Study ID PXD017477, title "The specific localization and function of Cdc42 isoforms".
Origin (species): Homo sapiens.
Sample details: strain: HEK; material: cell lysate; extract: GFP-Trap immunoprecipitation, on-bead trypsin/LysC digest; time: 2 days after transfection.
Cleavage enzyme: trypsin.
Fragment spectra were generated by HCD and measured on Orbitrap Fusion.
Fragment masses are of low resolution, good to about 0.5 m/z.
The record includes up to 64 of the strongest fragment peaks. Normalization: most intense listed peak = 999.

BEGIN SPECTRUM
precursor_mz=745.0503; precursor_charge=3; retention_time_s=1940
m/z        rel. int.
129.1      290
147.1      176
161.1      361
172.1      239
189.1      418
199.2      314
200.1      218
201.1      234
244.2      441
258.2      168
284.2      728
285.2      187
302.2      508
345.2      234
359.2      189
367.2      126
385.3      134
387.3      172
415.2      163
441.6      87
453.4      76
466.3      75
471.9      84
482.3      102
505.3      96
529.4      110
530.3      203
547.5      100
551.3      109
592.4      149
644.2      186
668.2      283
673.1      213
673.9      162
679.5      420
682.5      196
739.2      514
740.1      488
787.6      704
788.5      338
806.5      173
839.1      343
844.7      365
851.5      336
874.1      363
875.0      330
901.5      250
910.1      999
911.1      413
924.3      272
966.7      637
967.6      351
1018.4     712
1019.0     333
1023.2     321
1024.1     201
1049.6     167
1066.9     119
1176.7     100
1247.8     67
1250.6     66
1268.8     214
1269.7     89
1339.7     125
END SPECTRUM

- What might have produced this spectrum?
  TSLIMNPHASTNGQLSVHTPK
Confidence: 99%
Other candidates: none

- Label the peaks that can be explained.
  y1+ at 147.1 | y2+ at 244.2 | y3+ at 345.2 | y4+ at 482.3 | y6+ at 668.2 | y12+ at 1268.8 | y13+ at 1339.7 | y15++ at 787.6 | y16++ at 844.7 | y17++ at 910.1 | y19++ at 1023.2 | y19+++ at 682.5 | y20++ at 1066.9 | b2+ at 189.1 | b3+ at 302.2 | b4+ at 415.2 | y1-H2O+ at 129.1 | b3-H2O+ at 284.2 | a2+ at 161.1 | a4+ at 387.3 | y9+ or y18++ at 966.7 | y12+ isotope at 1269.7

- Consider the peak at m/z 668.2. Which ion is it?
  The identity of the m/z 668.2 peak is y6+: the last 6 residues (SVHTPK), charge 1+.